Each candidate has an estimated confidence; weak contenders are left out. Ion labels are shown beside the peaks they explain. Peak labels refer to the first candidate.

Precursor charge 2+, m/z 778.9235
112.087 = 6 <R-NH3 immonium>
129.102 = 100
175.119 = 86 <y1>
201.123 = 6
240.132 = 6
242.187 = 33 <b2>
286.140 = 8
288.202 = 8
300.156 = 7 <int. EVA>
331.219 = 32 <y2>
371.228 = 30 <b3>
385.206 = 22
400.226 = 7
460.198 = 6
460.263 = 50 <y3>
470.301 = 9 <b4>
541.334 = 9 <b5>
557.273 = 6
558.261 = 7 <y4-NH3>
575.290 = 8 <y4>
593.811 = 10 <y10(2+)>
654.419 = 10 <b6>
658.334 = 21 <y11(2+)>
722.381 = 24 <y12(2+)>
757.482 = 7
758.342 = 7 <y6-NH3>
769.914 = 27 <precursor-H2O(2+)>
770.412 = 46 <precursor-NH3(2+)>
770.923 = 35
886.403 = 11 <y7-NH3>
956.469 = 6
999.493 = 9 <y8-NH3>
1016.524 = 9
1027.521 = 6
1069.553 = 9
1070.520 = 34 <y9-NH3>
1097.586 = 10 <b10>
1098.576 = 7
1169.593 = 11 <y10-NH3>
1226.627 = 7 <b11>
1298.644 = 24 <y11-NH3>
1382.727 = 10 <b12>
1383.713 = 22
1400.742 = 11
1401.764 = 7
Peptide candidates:
#1 LKEVALQAEDERR, probability 99%
Modifications: none; Chemical formula: C65H113N21O23; Calculated monoisotopic mass: 1555.8318 Da; Explained intensity: 65%; Backbone bonds with an ion: 10 of 12; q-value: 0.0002; Protein's organism: Dreissena polymorpha

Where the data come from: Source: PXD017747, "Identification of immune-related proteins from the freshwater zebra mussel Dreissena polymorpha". The analysed material came from Dreissena polymorpha. Digestion: trypsin. Data were collected on Q Exactive HF.